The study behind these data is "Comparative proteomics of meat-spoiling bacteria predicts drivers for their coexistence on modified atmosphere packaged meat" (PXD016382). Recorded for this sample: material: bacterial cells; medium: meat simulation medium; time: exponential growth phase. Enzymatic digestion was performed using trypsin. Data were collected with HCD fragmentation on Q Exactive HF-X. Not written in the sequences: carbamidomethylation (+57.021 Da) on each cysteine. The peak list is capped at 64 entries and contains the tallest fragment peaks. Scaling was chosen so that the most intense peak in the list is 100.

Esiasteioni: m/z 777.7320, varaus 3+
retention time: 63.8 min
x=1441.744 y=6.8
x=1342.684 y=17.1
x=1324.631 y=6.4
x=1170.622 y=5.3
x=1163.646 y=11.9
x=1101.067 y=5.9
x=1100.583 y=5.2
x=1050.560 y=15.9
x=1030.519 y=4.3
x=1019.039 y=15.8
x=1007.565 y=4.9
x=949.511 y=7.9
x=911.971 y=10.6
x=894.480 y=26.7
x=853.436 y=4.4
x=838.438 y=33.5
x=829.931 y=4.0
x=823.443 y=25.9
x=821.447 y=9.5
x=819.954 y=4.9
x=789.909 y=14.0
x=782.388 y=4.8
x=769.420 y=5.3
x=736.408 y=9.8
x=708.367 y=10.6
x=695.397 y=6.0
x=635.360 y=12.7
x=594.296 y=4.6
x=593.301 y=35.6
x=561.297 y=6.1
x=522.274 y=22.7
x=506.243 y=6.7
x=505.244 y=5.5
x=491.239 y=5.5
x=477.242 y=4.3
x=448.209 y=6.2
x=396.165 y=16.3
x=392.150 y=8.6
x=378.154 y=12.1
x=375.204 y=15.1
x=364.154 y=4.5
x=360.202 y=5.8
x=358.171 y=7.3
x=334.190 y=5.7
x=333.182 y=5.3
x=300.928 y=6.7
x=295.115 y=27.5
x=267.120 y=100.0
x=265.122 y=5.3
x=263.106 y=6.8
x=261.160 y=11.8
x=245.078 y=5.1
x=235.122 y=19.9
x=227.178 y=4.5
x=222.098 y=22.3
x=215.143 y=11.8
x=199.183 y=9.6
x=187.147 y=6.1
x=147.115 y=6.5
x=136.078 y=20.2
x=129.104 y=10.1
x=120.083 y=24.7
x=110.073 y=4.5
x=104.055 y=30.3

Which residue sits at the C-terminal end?
Lysine, written K.

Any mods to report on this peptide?
No modifications to list.

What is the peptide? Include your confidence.
MYTLFPHVGDYLASTLFNNK (confident)

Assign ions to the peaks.
267.120 = a2 | 838.438 = y15 2+ | 104.055 = immonium M | 295.115 = b2 | 894.480 = y8 | 823.443 = y7 | 120.083 = immonium F | 522.274 = y4 | 136.078 = immonium Y | 235.122 = internal PH | 1342.684 = y12 | 396.165 = b3 | 1019.039 = y18 2+ | 375.204 = y3 | 789.909 = y14 2+ | 635.360 = y5 | 378.154 = b3-H2O | 215.143 = internal TL | 261.160 = y2 | 911.971 = y16 2+ | 129.104 = y1-H2O | 736.408 = y6 | 1441.744 = y13 | 506.243 = internal PHVGD | 147.115 = y1 | 1324.631 = b11 | 187.147 = internal TL-CO | 334.190 = internal PHV | 491.239 = b4-H2O | 505.244 = y4-NH3 | 265.122 = internal YT | 1170.622 = y10 | 1007.565 = y9 | 110.073 = immonium H | 829.931 = y15-NH3 2+

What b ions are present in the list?
b2, b3 and b11.